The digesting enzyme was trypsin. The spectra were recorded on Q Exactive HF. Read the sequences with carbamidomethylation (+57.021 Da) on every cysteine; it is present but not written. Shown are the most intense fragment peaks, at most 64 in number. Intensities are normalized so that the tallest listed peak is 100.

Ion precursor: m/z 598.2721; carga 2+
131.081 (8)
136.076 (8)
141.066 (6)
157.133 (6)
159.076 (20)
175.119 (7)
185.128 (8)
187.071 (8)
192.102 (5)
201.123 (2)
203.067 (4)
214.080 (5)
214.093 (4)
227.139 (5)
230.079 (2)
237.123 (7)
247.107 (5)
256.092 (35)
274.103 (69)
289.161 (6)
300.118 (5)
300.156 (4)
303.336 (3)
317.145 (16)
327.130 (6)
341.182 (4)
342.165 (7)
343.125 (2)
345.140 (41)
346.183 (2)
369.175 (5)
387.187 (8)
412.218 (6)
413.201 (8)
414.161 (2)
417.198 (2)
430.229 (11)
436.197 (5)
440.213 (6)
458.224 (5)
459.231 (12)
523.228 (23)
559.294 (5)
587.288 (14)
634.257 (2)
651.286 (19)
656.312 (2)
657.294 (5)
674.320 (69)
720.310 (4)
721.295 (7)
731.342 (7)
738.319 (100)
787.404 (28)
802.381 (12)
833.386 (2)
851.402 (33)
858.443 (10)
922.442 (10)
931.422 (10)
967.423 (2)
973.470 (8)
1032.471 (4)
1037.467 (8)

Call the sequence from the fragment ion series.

With m/z 598.2721 and charge 2+, the precursor has a neutral mass of 1194.530 Da.

The y ladder begins at 19.018 (water plus a proton) and is read from the C-terminus:
y1 175.119: +156.101 = R
y2 289.161: +114.042 = N
y3 346.183: +57.022 = G
y5 559.294: +213.111 = a gap (could be G + R, or N + V, in either order)
y6 674.320: +115.026 = D
y7 731.342: +57.022 = G
y8 802.381: +71.039 = A
y9 931.422: +129.041 = E
y10 1032.471: +101.049 = T
Subtract the last y ion from the whole peptide (MH+): 163.07 = Y

These singly charged ions give only part of the sequence: YTEAGD[gap 213.111]GNR.

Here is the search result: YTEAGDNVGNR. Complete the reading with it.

NV accounts for the 213.111 gap (calc. 213.111).
Its calculated mass is 1194.527 Da, and the precursor gives 1194.530.

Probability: 0.99
Fragment assignments: 136.076 imm Y, 175.119 y1, 237.123 a2, 247.107 b2-H2O, 289.161 y2, 346.183 y3, 559.294 y5, 656.312 y6-H2O, 657.294 y6-NH3, 674.320 y6, 731.342 y7, 802.381 y8, 931.422 y9, 1032.471 y10